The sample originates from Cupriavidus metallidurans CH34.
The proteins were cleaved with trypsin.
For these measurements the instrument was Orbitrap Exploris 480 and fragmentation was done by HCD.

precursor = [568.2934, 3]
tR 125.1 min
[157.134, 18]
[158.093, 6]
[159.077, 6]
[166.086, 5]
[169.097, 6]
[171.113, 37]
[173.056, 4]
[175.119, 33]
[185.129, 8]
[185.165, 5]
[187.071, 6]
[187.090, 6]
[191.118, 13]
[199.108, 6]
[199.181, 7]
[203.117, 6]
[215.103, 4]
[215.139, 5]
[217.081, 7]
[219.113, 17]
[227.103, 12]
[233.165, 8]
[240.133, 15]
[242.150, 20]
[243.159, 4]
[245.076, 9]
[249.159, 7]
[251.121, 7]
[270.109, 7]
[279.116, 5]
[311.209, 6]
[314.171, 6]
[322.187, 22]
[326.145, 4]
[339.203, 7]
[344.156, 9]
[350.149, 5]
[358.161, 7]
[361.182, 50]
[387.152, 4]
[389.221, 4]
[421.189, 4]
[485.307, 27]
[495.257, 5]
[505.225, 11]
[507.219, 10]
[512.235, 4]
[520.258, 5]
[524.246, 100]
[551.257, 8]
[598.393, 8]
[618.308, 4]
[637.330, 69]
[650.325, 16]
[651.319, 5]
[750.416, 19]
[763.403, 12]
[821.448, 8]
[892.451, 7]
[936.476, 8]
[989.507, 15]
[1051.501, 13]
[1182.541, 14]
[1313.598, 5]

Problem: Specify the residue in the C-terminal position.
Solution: It is arginine (R).

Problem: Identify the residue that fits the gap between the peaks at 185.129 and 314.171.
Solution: Gap: 129.042 | Match: glutamate (E) | Residue mass: 129.043

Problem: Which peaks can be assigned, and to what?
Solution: y1 175.119, y2 322.187, y3++ 219.113, y4 551.257, y5 650.325, y6 763.403, y7 892.451, y8 989.507, y8++ 495.257, b2 185.129, b3 314.171, y1-NH3 158.093, y11-NH3++ 651.319, a2 157.134

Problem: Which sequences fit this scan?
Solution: ALEASEIPEIVNDFR (0.99)
Another precursor seems to contribute: AVAFMMDDALLYGER, charge 3, m/z 567.94; its peaks: b2 171.113, b3 242.150, y3 361.182, b4 389.221, b5 520.258, y4 524.246, y5 637.330, y6 750.416, y7 821.448, y8 936.476, y9 1051.501, y10 1182.541